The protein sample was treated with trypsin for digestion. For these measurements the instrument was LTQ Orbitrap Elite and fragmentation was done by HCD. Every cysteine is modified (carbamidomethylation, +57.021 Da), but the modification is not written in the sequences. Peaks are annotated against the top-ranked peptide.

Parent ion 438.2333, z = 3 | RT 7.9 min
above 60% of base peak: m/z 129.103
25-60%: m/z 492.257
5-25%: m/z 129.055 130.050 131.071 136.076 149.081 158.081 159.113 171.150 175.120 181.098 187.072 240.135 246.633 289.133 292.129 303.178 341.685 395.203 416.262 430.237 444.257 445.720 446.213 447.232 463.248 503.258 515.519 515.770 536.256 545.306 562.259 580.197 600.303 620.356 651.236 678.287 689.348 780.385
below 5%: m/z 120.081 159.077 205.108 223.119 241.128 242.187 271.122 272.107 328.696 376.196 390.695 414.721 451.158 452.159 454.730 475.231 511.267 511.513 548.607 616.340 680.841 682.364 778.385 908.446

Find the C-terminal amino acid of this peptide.
R = arginine.

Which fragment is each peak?
175.120 -> y1, 395.203 -> y3, 492.257 -> y4, 246.633 -> y4++, 620.356 -> y5, 780.385 -> y6, 390.695 -> y6++, 908.446 -> y7, 536.256 -> y8++, 600.303 -> y9++, 242.187 -> b2, 475.231 -> y4-NH3, 446.213 -> y7-NH3++, 452.159 -> int(YQC), 136.076 -> Y immonium

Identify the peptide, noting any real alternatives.
LKYQCKPGYR
Confidence: 99%
Also possible: none found

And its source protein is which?
Zona pellucida sperm-binding protein 3 receptor (Zp3r, Q60736), residues 313 to 322.